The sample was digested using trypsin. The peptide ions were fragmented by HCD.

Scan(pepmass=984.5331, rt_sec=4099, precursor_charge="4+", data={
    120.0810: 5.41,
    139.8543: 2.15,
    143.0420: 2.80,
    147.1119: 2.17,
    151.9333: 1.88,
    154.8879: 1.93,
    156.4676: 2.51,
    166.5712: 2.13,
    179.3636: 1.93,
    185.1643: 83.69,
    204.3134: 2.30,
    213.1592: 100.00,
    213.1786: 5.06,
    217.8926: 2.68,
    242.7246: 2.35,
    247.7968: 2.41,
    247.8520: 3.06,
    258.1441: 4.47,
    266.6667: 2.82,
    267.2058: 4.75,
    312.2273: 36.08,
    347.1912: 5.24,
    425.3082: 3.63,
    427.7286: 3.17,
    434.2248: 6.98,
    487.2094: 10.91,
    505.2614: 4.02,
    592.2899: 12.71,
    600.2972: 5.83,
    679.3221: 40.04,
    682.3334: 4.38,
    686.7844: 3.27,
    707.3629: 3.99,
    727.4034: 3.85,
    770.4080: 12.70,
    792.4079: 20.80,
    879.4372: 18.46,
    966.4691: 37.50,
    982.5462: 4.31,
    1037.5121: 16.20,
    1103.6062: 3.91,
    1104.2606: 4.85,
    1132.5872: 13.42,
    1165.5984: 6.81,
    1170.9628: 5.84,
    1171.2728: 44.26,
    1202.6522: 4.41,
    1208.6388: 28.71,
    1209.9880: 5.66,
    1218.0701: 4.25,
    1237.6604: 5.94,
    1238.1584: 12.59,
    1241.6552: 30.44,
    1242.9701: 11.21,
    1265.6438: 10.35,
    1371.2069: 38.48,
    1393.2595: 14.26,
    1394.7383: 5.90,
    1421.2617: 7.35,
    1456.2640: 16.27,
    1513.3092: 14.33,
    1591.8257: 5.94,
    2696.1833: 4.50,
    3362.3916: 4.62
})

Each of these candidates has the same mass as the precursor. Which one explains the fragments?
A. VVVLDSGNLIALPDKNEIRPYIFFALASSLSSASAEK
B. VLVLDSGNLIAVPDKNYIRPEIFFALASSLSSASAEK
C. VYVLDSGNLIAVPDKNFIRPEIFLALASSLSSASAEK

(B)

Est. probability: 99%
Peak assignments:
mz,ion
120.0810,Imm-F
147.1119,y(1)
185.1643,a(2)
213.1592,b(2)
258.1441,y(2)-H2O
312.2273,b(3)
347.1912,y(3)
425.3082,b(4)
434.2248,y(4)
505.2614,y(5)
592.2899,y(6)
679.3221,y(7)
792.4079,y(8)
879.4372,y(9)
966.4691,y(10)
1037.5121,y(11)
1103.6062,y(31) 3+
1132.5872,y(32) 3+
1208.6388,y(34) 3+
1241.6552,y(35) 3+
1371.2069,y(25) 2+
1393.2595,b(25) 2+
1456.2640,y(27) 2+